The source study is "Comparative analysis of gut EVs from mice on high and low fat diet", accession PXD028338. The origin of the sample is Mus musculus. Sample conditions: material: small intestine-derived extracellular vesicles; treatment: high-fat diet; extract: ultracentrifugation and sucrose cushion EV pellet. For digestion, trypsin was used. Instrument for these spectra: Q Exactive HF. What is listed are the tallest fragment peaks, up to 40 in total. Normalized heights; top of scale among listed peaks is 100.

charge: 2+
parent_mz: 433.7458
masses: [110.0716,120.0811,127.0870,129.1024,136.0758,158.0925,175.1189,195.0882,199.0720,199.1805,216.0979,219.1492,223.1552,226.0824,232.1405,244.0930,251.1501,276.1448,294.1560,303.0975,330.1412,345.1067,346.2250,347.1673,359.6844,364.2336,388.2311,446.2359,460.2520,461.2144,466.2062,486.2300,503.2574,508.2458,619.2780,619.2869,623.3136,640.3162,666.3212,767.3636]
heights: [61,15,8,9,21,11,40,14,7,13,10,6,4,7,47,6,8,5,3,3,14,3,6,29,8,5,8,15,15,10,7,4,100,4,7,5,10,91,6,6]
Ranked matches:
* LLHGVGDR, probability 0.98
Elemental formula: C37H63N13O11; Calculated monoisotopic mass: 865.4770 Da; Precursor error: +0.1 ppm; Matched intensity: 64%; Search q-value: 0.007; Protein: Thyroglobulin (Tg, O08710); Organism: Mus musculus; Precursor neutral mass: 865.477 Da
Annotated peaks: 110.0716: Imm-H, 158.0925: y1-NH3, 175.1189: y1, 195.0882: internal HG, 199.1805: a2, 223.1552: internal LH-CO, 251.1501: internal LH, 294.1560: internal HGV, 330.1412: y3-NH3, 346.2250: b3-H2O, 347.1673: y3, 364.2336: b3, 446.2359: y4, 486.2300: y5-NH3, 503.2574: y5, 640.3162: y6